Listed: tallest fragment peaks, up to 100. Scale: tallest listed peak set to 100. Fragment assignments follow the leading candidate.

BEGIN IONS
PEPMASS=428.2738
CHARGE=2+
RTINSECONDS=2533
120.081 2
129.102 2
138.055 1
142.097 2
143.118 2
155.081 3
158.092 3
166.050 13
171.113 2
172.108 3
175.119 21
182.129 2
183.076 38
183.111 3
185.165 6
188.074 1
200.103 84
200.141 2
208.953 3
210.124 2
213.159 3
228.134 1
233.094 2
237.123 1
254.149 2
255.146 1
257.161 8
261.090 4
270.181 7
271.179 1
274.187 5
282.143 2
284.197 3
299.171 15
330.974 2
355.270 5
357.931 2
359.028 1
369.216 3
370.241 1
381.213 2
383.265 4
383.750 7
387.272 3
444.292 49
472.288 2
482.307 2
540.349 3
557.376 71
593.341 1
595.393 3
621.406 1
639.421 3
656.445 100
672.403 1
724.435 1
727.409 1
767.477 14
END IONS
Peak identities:
y_1 175.119
y_2 274.187
y_3 387.272
y_4 444.292
y_5 557.376
y_6 656.445
b_2 200.103
b_3 299.171
y_1-NH3 158.092
y_2-NH3 257.161
y_3-NH3 370.241
y_5-NH3 540.349
y_6-NH3 639.421
y_7-NH3 767.477
b_2-NH3 183.076
b_3-NH3 282.143
a_2 172.108
a_3 271.179
IG-CO internal 143.118
IG internal 171.113
VI-CO internal 185.165
QV-CO internal 200.141
VI internal 213.159
QV internal 228.134
VIG internal 270.181
IGL internal 284.197
VIGL internal 383.265
Putative peptide: AQVIGLVR (confidence 99%)
PTMs: none; Molecular formula: C38H70N12O10; Theoretical neutral mass: 854.5338 Da; Precursor error: -0.9 ppm; Share of listed intensity explained: 85%; Bonds covered: 6 of 7; Source protein: Galactofuranosyltransferase GlfT2 (glfT2, O53585); Position in protein: 430-437; Taxon: Mycobacterium tuberculosis; Measured neutral mass: 854.533 Da; Order not shown by the fragments: A1-Q2

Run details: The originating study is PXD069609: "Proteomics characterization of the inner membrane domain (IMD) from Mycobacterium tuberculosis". Sampled organism(s): Mycobacterium tuberculosis TBR27. Experimental condition: material: inner membrane domain fraction; medium: Middlebrook 7H9 with OADC. The digest was prepared with trypsin. The instrument used was Q Exactive.